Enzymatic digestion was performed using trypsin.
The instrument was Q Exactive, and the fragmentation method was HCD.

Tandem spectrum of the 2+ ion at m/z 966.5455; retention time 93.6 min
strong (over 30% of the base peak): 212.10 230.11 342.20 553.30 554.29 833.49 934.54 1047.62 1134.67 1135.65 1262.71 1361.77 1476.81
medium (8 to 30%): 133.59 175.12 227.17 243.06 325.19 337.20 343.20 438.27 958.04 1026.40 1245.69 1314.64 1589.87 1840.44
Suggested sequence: QTLLDVQSLTPSLFTLR
Conf.: near certain, 99%
Modified residues: none; Chemical formula: C87H146N22O27; Mass error: +1.9 ppm; Matched intensity: 84%; Bond coverage: 10 of 16; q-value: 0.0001
Annotation: y1 175.12; b2-H2O 212.10; internal LL 227.17; b2 230.11; b3-H2O 325.19; internal LLD 342.20; b3 343.20; b4-H2O 438.27; b5-H2O 553.30; b5-NH3 554.29; y7 833.49; y8 934.54; prec-NH3++ 958.04; y9 1047.62; y10 1134.67; y11-NH3 1245.69; y11 1262.71; y12 1361.77; y13 1476.81; y14 1589.87